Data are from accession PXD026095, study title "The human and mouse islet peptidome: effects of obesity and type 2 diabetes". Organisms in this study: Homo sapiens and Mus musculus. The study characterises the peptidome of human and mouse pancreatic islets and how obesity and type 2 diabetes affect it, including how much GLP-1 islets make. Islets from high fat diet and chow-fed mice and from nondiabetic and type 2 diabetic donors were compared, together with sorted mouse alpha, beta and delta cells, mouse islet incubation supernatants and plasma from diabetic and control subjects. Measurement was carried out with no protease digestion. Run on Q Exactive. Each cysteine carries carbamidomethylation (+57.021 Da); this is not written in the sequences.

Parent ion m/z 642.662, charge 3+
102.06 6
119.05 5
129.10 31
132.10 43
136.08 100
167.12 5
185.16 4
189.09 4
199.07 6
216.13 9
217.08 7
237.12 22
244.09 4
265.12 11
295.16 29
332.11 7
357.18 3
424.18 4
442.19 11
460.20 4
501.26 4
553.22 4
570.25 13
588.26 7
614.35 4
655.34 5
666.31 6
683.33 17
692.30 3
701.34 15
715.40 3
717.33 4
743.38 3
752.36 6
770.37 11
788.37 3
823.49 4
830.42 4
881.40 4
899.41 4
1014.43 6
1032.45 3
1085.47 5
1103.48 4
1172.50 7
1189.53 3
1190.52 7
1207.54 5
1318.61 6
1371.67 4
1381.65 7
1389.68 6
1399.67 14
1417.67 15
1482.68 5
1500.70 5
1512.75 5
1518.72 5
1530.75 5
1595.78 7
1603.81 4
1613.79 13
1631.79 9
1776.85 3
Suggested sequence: ESKDQLSEDASKVITYL
Conf.: very strong
Theoretical neutral mass: 1924.9630 Da | Matched intensity: 76% | Cleavages seen: 13 of 16 | Species: Mus musculus
Labelled peaks:
136.08  immonium Y
132.10  y1
295.16  y2
237.12  int TY-28
683.33  b6-18
1417.67  b13
701.34  b6
1399.67  b13-18
1613.79  b15-18
570.25  b5-18
442.19  b4-18
265.12  int TY
770.37  b7-18
216.13  int SK
1631.79  b15
588.26  b5
217.08  b2
1190.52  b11
332.11  int SED
1172.50  b11-18
102.06  a1
1318.61  b12
1389.68  a13
1014.43  b9-18
199.07  b2-18
1085.47  b10-18
1530.75  b14
1512.75  b14-18
899.41  b8-18
1603.81  a15
244.09  int DQ
1103.48  b10
460.20  b4
189.09  a2
823.49  y7
1776.85  b16-18
1032.45  b9
788.37  b7
357.18  int DQL